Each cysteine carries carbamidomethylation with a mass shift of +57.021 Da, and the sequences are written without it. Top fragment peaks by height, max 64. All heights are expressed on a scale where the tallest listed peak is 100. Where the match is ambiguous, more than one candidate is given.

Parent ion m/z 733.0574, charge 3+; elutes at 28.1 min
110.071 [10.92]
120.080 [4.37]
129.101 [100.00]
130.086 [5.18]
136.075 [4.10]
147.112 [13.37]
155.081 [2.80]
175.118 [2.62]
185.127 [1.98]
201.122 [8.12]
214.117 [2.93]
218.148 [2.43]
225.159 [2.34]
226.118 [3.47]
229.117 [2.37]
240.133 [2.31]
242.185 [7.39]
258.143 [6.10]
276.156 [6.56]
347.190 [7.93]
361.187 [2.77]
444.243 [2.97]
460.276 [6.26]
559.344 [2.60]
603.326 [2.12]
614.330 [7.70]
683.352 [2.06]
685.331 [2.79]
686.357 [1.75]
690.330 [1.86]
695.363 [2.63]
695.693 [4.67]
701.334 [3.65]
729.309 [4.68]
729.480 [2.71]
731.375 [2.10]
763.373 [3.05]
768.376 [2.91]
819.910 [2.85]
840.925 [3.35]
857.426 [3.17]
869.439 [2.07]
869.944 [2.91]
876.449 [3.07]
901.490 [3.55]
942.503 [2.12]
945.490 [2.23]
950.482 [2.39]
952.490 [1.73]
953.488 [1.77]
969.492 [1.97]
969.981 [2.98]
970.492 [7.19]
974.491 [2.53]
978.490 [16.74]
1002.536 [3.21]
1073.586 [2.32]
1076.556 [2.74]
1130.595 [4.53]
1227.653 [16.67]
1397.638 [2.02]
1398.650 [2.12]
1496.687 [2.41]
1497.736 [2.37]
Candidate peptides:
* LKGFATTNHPGATGDGLVLAEK, 99%
Modifications: none
Monoisotopic mass: 2196.1539 Da
Backbone bonds with an ion: 15 of 21
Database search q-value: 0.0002
Observed mass: 2196.150 Da
Stretches of unproven order: G3-F4, T6-H9, G14-G16
Identified fragments:
147.112	y1
276.156	y2
347.190	y3
460.276	y4
559.344	y5
901.490	y9
1002.536	y10
1073.586	y11
1130.595	y12
1227.653	y13
614.330	y13++
840.925	y17++
876.449	y18++
978.490	y20++
695.363	y21+++
242.185	b2
970.492	b9
763.373	b16++
819.910	b17++
869.439	b18++
129.101	y1-H2O
130.086	y1-NH3
258.143	y2-H2O
731.375	y15-NH3++
969.492	y20-H2O++
969.981	y20-NH3++
225.159	b2-NH3
952.490	b9-H2O
953.488	b9-NH3
155.081	internal PG
185.127	internal LA
226.118	internal PGA
110.071	imm(H)
120.080	imm(F)
695.693	y21+++ M+1
869.944	b18++ M+1

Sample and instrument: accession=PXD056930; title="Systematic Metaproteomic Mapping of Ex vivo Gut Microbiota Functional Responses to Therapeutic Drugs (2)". Sample conditions: organism: human gut metagenome; material: feces (ex vivo cultured gut microbiota). Digestion protease: trypsin. Acquisition: HCD on Orbitrap Exploris 480.